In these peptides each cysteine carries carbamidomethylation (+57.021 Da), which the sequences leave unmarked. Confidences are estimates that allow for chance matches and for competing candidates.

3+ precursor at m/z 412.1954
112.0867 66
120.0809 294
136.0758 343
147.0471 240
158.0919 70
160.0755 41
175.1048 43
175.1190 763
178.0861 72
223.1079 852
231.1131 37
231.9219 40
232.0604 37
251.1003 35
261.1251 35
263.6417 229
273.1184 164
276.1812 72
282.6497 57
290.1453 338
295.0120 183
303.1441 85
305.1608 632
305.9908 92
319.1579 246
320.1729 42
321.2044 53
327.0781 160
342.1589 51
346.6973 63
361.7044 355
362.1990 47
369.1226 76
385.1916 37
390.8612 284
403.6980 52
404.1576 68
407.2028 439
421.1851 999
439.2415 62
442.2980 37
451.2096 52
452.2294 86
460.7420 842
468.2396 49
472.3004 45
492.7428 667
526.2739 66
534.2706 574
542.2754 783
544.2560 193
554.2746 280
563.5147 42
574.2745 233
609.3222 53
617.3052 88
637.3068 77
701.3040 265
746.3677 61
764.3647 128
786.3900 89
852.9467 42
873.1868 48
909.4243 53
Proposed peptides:
  SYRFM(ox)IMDR [99%]
Modified residues: oxidation on M5 | Formula: C53H83N15O15S2 | Calculated mass: 1233.5634 Da | Precursor error: +0.7 ppm | Explained intensity: 69% | Cleavages seen: 8 of 8 | Organism: Homo sapiens | Observed mass: 1233.564 Da
Labelled peaks:
m/z 175.1190: y1
m/z 290.1453: y2
m/z 421.1851: y3
m/z 534.2706: y4
m/z 492.7428: y7++
m/z 574.2745: y8++
m/z 251.1003: b2
m/z 407.2028: b3
m/z 554.2746: b4
m/z 701.3040: b5
m/z 158.0919: y1-NH3
m/z 273.1184: y2-NH3
m/z 404.1576: y3-NH3
m/z 617.3052: y5-CH4SO
m/z 460.7420: y7-CH4SO++
m/z 542.2754: y8-CH4SO++
m/z 637.3068: b5-CH4SO
m/z 342.1589: b5-H2O++
m/z 223.1079: a2
m/z 526.2739: a4
m/z 390.8612: precursor-CH4SO+++
m/z 261.1251: internal M(ox)I
m/z 320.1729: internal YR
m/z 451.2096: internal RFM(ox)
m/z 112.0867: imm(R-NH3)
m/z 120.0809: imm(F)
m/z 136.0758: imm(Y)

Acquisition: The sample was taken from Homo sapiens. Digestion enzyme: trypsin. The data were collected using HCD fragmentation.